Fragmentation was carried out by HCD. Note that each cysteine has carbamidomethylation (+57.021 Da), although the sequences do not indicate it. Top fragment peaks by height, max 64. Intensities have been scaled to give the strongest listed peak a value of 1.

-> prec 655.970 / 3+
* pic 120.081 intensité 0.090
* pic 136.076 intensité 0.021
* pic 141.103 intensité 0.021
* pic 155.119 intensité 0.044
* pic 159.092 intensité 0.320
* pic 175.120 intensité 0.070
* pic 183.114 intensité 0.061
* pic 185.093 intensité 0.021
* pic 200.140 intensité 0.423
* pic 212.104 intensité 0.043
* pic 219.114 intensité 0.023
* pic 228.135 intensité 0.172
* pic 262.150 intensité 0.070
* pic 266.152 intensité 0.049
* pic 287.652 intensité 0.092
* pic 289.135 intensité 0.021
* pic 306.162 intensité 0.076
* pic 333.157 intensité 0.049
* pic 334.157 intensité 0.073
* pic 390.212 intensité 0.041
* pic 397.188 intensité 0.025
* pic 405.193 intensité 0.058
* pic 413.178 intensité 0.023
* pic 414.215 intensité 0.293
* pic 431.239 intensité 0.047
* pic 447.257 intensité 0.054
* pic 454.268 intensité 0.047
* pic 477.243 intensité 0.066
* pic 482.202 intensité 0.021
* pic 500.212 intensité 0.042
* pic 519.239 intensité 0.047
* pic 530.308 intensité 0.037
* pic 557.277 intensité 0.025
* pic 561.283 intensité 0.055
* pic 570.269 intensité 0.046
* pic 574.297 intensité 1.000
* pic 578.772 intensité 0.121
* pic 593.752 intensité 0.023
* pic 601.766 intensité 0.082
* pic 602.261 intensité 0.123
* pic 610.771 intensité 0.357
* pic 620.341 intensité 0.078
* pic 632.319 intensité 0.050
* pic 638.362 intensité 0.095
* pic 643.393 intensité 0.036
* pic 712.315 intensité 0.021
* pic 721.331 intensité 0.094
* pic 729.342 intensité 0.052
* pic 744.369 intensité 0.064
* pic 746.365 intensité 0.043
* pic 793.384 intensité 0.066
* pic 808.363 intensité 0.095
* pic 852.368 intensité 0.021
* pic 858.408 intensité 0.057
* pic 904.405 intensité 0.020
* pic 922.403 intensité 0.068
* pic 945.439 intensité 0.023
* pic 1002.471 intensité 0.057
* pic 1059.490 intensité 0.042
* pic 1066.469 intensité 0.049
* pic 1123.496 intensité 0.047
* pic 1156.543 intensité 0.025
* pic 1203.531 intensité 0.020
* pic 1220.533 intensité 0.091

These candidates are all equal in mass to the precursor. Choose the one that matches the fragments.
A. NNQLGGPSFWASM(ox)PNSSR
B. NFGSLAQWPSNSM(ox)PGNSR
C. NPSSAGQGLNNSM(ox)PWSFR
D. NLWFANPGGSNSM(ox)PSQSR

It's D: NLWFANPGGSNSM(ox)PSQSR. Matched ions (b and y): 2 for A, 2 for B, 2 for C and 17 for D.

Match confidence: 0.99
Ions assigned:
m/z 175.120: y1
m/z 262.150: y2
m/z 390.212: y3
m/z 477.243: y4
m/z 574.297: y5
m/z 287.652: y5^2
m/z 721.331: y6
m/z 808.363: y7
m/z 922.403: y8
m/z 1066.469: y10
m/z 1220.533: y12
m/z 610.771: y12^2
m/z 228.135: b2
m/z 414.215: b3
m/z 561.283: b4
m/z 632.319: b5
m/z 746.365: b6
m/z 744.369: y7-CH4SO
m/z 858.408: y8-CH4SO
m/z 904.405: y8-H2O
m/z 945.439: y9-CH4SO
m/z 1059.490: y11-CH4SO
m/z 1156.543: y12-CH4SO
m/z 578.772: y12-CH4SO^2
m/z 601.766: y12-H2O^2
m/z 602.261: y12-NH3^2
m/z 397.188: b3-NH3
m/z 729.342: b6-NH3
m/z 200.140: a2
m/z 185.093: internal PS
m/z 212.104: internal NP
m/z 219.114: internal FA
m/z 306.162: internal WF-CO
m/z 333.157: internal FAN
m/z 334.157: internal WF
m/z 405.193: internal WFA
m/z 413.178: internal PGGSN
m/z 500.212: internal PGGSNS
m/z 519.239: internal WFAN
m/z 120.081: imm. F
m/z 159.092: imm. W